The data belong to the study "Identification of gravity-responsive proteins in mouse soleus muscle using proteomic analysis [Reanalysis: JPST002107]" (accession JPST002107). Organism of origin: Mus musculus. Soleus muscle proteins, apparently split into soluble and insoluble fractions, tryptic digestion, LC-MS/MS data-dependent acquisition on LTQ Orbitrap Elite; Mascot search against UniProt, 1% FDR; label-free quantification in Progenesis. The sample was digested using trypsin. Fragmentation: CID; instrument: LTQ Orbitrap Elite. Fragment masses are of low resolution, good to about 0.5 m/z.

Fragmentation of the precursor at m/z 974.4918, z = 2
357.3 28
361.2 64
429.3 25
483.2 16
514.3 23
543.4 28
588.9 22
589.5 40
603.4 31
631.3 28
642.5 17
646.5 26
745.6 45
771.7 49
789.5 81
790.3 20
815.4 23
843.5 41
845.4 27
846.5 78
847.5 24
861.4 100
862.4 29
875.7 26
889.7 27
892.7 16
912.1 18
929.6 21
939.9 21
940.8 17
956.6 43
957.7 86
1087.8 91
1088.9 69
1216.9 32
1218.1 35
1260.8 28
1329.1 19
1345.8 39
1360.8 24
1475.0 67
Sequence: C(cam)AELEEELK(cam)TVTNNLK (possible, 55%); alternatively C(cam)AELEEELKTVTNNLK(cam) (unlikely, 10%)
Localization is not certain.
Neutral mass: 1946.969 Da
Peak annotations (best match):
- y3-NH3, 357.3
- b3, 361.2
- y5, 589.5
- b5, 603.4
- y7, 789.5
- b7-H2O, 843.5
- b7, 861.4
- b7 M+1, 862.4
- y9, 1087.8
- y9 M+1, 1088.9
- y10, 1216.9
- b10, 1260.8
- y11, 1345.8
- y12, 1475.0